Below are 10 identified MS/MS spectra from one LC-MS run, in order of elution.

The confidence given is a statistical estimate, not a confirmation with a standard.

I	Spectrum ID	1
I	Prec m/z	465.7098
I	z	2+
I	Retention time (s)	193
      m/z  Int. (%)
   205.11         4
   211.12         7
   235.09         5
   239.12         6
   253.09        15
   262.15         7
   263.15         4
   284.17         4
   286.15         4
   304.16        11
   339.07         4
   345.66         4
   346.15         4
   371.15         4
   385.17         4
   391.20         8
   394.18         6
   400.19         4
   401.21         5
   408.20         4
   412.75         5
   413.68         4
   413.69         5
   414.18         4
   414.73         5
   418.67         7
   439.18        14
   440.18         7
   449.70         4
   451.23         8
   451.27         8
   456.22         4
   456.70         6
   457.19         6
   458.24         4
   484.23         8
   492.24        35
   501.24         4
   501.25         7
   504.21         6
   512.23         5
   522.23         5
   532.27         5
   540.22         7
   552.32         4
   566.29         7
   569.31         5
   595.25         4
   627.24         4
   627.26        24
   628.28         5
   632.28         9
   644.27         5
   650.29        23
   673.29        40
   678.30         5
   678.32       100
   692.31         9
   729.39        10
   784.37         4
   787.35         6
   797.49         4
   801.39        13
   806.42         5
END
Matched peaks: y2 = 262.15; y3 = 391.20; y4 = 492.24; y5 = 678.32; y6++ = 408.20; b2 = 253.09; b3 = 439.18; b4 = 540.22; b2-H2O = 235.09; a4 = 512.23; precursor-H2O++ = 456.70; precursor-NH3++ = 457.19
Peptide matches:
* DHWTESR, 98%

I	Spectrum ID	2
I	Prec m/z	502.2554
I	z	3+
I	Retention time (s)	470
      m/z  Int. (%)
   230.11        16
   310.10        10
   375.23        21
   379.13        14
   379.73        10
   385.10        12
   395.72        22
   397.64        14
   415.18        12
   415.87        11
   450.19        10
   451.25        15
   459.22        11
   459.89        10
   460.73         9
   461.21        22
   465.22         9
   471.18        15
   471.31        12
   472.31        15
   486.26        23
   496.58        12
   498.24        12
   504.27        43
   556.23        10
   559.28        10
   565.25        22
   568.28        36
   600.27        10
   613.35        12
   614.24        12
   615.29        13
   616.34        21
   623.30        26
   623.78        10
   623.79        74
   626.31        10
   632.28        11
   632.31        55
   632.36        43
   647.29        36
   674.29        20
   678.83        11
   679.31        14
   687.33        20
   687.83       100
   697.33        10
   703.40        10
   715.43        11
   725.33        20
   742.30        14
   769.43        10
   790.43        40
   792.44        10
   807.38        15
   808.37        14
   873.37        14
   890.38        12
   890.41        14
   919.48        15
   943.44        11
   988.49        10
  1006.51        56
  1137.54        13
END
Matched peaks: y3 = 375.23; y4 = 504.27; y5 = 632.36; y6 = 703.40; y7 = 790.43; y7++ = 395.72; y8 = 919.48; y9 = 1006.51; y10++ = 568.28; y11++ = 632.31; y4-H2O = 486.26; y9-H2O = 988.49; y10-H2O++ = 559.28; y11-H2O++ = 623.30; y11-NH3++ = 623.79; y12-H2O++ = 687.33; y12-NH3++ = 687.83; precursor-NH3+++ = 496.58
Peptide matches:
* LQQESESAKEEVK, 99%

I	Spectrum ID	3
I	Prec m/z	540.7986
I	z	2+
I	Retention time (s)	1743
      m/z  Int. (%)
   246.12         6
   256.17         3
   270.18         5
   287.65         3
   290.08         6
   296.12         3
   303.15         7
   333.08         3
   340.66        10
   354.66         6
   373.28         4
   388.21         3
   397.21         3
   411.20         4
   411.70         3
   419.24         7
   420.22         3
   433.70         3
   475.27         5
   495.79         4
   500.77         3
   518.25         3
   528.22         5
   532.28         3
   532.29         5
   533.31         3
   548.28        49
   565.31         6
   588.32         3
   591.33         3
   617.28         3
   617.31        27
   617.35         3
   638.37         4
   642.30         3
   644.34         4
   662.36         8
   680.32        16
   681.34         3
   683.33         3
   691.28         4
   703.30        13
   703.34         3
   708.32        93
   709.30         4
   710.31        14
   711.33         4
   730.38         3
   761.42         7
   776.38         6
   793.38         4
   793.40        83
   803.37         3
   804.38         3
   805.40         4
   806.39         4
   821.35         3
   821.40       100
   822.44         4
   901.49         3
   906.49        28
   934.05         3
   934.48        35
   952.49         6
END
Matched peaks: y3 = 373.28; y4 = 533.31; y5 = 662.36; y6 = 761.42; b3 = 419.24; b4 = 548.28; b5 = 708.32; b5++ = 354.66; b6 = 821.40; b6++ = 411.20; b7 = 934.48; y5-H2O = 644.34; b2-NH3 = 303.15; b5-NH3 = 691.28; a5 = 680.32; a6 = 793.40; a7 = 906.49; precursor-NH3++ = 532.29; int EC(cam) = 290.08
Peptide matches:
* YRVEC(cam)LIK, 99%

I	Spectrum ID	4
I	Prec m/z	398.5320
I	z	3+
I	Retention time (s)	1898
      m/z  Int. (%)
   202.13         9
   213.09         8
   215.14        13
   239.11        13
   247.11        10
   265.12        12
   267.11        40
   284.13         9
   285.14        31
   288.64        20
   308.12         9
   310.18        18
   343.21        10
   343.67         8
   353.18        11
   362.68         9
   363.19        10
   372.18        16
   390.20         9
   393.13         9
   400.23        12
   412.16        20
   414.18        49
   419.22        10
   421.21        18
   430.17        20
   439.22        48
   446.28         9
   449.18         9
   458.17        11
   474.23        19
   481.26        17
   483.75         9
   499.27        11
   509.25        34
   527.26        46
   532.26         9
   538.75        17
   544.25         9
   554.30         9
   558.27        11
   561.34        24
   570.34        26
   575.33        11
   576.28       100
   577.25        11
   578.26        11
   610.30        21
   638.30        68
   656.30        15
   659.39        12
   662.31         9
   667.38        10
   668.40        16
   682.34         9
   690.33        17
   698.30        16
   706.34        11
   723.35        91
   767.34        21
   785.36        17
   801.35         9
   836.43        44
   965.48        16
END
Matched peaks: y2 = 310.18; y3 = 439.22; y4 = 576.28; y4++ = 288.64; y5 = 723.35; y6 = 836.43; y7 = 965.48; y3-H2O = 421.21; y4-H2O = 558.27; y5-H2O++ = 353.18; y7-H2O++ = 474.23; y8-H2O++ = 538.75; int EEL = 372.18; int ELF = 390.20; int HEY-H2O = 412.16; int FHE = 414.18; int HEY = 430.17; int ELFH = 527.26
Peptide matches:
* VEELFHEYK, 99%

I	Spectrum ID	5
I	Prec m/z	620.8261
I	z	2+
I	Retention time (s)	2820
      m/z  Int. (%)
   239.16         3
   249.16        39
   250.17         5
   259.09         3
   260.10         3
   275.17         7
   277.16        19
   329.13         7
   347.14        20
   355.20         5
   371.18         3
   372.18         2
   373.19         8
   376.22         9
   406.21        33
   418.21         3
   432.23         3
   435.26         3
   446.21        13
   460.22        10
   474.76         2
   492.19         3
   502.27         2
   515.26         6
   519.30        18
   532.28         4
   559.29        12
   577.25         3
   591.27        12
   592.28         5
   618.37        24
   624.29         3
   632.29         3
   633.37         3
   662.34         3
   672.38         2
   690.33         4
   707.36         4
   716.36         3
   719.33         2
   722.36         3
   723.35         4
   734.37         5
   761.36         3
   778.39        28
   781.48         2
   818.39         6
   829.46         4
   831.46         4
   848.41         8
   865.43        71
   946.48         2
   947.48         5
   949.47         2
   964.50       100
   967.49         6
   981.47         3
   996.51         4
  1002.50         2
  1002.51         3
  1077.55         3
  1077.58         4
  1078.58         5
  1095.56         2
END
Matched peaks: y2 = 275.17; y3 = 406.21; y4 = 519.30; y5 = 618.37; y6 = 778.39; y7 = 865.43; y8 = 964.50; y9 = 1077.58; b2 = 277.16; b3 = 376.22; b6 = 722.36; y4-NH3 = 502.27; y6-NH3 = 761.36; y7-NH3 = 848.41; y8-H2O = 946.48; y8-NH3 = 947.48; a2 = 249.16; int VSC(cam)-H2O = 329.13; int VSC(cam) = 347.14; int C(cam)VI = 373.19; int VSC(cam)V = 446.21; int IVSC(cam) = 460.22; y9 13C = 1078.58
Peptide matches:
* YIVSC(cam)VIMQK, 99%

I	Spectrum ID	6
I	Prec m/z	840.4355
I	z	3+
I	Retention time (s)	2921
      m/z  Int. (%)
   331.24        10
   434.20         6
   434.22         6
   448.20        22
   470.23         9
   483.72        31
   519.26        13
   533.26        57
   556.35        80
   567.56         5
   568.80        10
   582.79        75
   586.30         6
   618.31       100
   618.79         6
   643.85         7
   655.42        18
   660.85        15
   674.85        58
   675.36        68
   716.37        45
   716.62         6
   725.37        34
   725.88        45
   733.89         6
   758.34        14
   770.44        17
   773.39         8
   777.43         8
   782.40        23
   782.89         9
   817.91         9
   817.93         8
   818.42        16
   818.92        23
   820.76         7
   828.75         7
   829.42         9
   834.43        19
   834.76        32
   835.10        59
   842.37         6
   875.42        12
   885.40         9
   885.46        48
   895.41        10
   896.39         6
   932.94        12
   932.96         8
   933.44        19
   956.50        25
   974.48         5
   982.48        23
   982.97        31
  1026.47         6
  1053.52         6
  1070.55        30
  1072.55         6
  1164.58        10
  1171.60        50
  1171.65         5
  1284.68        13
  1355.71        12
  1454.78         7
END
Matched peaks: y3 = 331.24; y5 = 556.35; y6 = 655.42; y7 = 770.44; y8 = 885.46; y9 = 956.50; y10 = 1070.55; y11 = 1171.60; y11++ = 586.30; y12 = 1284.68; y13 = 1355.71; y14 = 1454.78; y15++ = 777.43; b8 = 758.34; b9 = 895.41; b9++ = 448.20; b10++ = 483.72; b11++ = 533.26; b12 = 1164.58; b12++ = 582.79; b13++ = 618.31; b14++ = 674.85; b15++ = 725.37; b16++ = 782.40; b17++ = 817.93; b18++ = 875.42; b19++ = 932.94; b20++ = 982.48; y10-NH3 = 1053.52; b15-H2O++ = 716.37; b16-H2O++ = 773.39; precursor-H2O+++ = 834.43; precursor-NH3+++ = 834.76; b14++ 13C = 675.36; b15++ 13C = 725.88; precursor-NH3+++ 13C = 835.10; b19++ 13C = 933.44; b20++ 13C = 982.97
Peptide matches:
* DSSGRPTGHAVVALTNADDVPQALK, 99%

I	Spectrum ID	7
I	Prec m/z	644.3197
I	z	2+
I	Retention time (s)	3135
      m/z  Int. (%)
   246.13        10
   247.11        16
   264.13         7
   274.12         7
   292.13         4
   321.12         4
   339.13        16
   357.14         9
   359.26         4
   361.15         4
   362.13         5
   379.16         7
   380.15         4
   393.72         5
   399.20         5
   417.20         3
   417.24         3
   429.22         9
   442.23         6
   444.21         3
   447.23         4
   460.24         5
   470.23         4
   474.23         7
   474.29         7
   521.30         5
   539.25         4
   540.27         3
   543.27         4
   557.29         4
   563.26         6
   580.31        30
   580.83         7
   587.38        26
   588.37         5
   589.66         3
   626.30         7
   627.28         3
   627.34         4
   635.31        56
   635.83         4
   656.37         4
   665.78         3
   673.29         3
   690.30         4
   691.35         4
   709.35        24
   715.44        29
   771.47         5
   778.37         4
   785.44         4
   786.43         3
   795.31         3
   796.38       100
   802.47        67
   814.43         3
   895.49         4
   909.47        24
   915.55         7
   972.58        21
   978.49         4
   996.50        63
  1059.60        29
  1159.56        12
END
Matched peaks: y3 = 417.24; y4 = 580.31; y5 = 709.35; y6 = 796.38; y7 = 909.47; y8 = 996.50; y9 = 1159.56; b2 = 292.13; b3 = 379.16; y5-H2O = 691.35; y6-H2O = 778.37; y8-H2O = 978.49; b2-H2O = 274.12; b3-H2O = 361.15; b3-NH3 = 362.13; b4-H2O = 474.23; a2 = 264.13; precursor-H2O++ = 635.31; int SEY = 380.15; int SLSE = 417.20
Peptide matches:
* QYSLSEYIER, 99%

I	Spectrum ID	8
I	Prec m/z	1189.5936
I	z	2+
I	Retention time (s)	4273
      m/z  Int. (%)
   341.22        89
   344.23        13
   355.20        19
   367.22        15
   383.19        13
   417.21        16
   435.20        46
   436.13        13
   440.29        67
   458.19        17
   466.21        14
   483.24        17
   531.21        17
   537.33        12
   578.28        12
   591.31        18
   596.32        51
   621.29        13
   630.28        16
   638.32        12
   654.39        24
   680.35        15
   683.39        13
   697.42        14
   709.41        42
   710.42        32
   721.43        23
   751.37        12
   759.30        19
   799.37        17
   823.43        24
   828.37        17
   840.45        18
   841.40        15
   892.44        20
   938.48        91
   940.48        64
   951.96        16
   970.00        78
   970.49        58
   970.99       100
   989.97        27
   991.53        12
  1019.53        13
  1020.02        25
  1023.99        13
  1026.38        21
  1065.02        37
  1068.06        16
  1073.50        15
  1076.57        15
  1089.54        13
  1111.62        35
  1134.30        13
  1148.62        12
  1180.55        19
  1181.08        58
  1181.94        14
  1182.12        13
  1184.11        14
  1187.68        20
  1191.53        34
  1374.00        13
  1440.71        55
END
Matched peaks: y3 = 435.20; y4 = 621.29; y12 = 1440.71; b4 = 483.24; b5 = 596.32; b6 = 709.41; b8 = 938.48; b10 = 1148.62; precursor-NH3++ = 1181.08; int LIN = 341.22
Peptide matches:
* HLMTLINDPLGTHSVQWMER, 90%

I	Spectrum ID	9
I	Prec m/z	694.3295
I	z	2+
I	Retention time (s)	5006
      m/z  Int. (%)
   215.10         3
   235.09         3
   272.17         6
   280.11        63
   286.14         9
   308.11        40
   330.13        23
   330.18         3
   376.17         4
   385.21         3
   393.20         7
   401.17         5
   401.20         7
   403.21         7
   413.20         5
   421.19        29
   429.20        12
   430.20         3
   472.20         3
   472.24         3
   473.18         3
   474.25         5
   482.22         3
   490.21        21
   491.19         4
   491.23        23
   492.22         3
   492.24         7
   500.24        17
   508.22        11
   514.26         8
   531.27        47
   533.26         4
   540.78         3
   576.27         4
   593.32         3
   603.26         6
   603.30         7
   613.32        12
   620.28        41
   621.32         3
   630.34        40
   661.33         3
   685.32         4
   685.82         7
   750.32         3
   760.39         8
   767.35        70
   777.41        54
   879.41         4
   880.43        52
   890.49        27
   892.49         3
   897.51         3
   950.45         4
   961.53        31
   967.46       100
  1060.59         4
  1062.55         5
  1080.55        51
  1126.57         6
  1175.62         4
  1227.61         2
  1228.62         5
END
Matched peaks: y4 = 491.23; y5 = 620.28; y6 = 767.35; y7 = 880.43; y8 = 967.46; y9 = 1080.55; y9++ = 540.78; y10 = 1227.61; b2 = 308.11; b3 = 421.19; b4 = 508.22; b5 = 621.32; y5-NH3 = 603.26; y6-NH3 = 750.32; y8-NH3 = 950.45; y9-H2O = 1062.55; b4-H2O = 490.21; b5-H2O = 603.30; b7-H2O = 879.41; a2 = 280.11; a3 = 393.20; precursor-H2O++ = 685.32; precursor-NH3++ = 685.82
Peptide matches:
* C(cam)FLSLFENMAR, 99%

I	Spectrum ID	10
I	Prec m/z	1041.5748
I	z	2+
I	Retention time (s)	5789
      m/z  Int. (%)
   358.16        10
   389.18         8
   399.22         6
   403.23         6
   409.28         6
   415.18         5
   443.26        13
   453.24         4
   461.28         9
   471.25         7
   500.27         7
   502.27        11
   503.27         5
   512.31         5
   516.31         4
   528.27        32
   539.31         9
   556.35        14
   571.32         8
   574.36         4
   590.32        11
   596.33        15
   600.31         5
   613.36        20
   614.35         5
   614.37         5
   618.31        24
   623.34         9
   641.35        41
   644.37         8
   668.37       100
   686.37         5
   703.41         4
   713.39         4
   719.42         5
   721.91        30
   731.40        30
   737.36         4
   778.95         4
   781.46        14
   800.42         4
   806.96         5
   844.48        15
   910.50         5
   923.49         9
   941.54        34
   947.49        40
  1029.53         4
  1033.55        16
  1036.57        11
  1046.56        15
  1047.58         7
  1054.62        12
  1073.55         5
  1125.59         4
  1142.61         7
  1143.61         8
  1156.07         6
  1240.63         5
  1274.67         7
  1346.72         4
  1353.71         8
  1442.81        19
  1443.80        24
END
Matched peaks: y6 = 737.36; y8 = 947.49; y9 = 1046.56; y11 = 1274.67; b4 = 461.28; b5 = 574.36; b8 = 923.49; b9 = 1036.57; y9-NH3 = 1029.53; y10-NH3 = 1142.61; y10-H2O++ = 571.32; b4-H2O = 443.26; b5-H2O = 556.35; b6-H2O = 719.42; y10-NH3 13C = 1143.61
Peptide matches:
* LVFTLYADIVPLTAENFR, 90%

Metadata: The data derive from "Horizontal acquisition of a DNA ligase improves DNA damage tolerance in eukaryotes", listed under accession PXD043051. This sample is of Adineta vaga origin. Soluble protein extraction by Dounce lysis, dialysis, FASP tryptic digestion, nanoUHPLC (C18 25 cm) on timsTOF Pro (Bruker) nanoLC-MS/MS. enzyme=trypsin. Which instrument? timsTOF Pro.